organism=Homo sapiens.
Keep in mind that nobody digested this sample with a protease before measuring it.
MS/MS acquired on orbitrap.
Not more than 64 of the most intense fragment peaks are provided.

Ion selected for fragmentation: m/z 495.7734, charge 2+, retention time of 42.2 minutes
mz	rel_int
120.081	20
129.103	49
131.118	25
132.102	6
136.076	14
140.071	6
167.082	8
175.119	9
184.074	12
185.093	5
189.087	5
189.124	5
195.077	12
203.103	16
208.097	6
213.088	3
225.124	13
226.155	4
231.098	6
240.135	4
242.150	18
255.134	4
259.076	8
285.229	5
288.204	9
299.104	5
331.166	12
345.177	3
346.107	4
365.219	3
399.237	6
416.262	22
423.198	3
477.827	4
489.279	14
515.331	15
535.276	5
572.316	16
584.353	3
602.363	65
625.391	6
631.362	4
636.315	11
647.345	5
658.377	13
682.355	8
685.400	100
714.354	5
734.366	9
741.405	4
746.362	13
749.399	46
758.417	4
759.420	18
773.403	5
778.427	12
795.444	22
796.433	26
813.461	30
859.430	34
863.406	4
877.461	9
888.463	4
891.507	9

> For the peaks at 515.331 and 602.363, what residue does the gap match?
Between the peaks lies a gap of 87.032, matching serine (S), for which the residue mass is 87.032.

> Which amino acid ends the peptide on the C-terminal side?
That is leucine or isoleucine (L/I).

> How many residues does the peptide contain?
Residue count: 8.

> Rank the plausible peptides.
1. IQM(+15.99)SVQRI, probability 99%

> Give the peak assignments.
132.102 y1; 225.124 b2-NH3; 242.150 b2; 288.204 y2; 399.237 y3-NH3; 416.262 y3; 515.331 y4; 584.353 y5-H2O; 602.363 y5; 685.400 y6-CH4SO; 749.399 y6; 795.444 b7-CH4SO; 813.461 y7-CH4SO; 877.461 y7